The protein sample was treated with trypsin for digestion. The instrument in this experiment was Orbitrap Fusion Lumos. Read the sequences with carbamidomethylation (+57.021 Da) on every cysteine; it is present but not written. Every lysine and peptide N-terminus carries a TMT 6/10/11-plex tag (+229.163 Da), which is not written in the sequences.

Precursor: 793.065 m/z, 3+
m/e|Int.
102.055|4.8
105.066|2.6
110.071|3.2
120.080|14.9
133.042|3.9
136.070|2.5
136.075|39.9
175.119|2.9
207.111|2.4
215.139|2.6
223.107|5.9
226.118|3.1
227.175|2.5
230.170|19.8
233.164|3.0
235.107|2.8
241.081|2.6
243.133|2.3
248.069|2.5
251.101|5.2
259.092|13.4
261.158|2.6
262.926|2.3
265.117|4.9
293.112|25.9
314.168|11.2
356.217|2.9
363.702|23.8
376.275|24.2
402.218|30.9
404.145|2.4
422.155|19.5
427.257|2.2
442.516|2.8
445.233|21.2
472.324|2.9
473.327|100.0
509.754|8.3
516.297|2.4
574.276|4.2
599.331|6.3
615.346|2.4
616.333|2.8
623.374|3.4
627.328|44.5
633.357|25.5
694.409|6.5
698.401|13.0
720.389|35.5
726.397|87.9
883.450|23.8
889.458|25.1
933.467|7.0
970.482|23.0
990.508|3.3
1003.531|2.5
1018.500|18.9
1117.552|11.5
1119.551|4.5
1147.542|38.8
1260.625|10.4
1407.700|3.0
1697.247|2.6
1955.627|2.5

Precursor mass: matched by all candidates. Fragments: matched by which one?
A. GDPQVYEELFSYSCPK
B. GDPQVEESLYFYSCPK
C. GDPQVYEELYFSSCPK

Answer: A
The number of matched b and y ions is 15 for A, 8 for B and 12 for C.

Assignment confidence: 0.99
Labelled peaks:
- 376.275: y1
- 473.327: y2
- 633.357: y3
- 720.389: y4
- 883.450: y5
- 970.482: y6
- 1117.552: y7
- 402.218: b2
- 627.328: b4
- 726.397: b5
- 889.458: b6
- 1018.500: b7
- 1147.542: b8
- 1260.625: b9
- 1407.700: b10
- 615.346: y3-H2O
- 616.333: y3-NH3
- 599.331: a4
- 698.401: a5
- 990.508: a7
- 1119.551: a8
- 207.111: internal FS-CO
- 215.139: internal EL-CO
- 223.107: internal SY-CO
- 226.118: internal PQ
- 233.164: internal LF-CO
- 235.107: internal FS
- 241.081: internal EE-H2O
- 243.133: internal EL
- 248.069: internal SC
- 251.101: internal SY
- 259.092: internal EE
- 261.158: internal LF
- 265.117: internal YE-CO
- 293.112: internal YE
- 404.145: internal YEE-H2O
- 422.155: internal YEE
- 102.055: imm E
- 120.080: imm F
- 133.042: imm C(cam)
- 136.075: imm Y
- 230.170: intact tag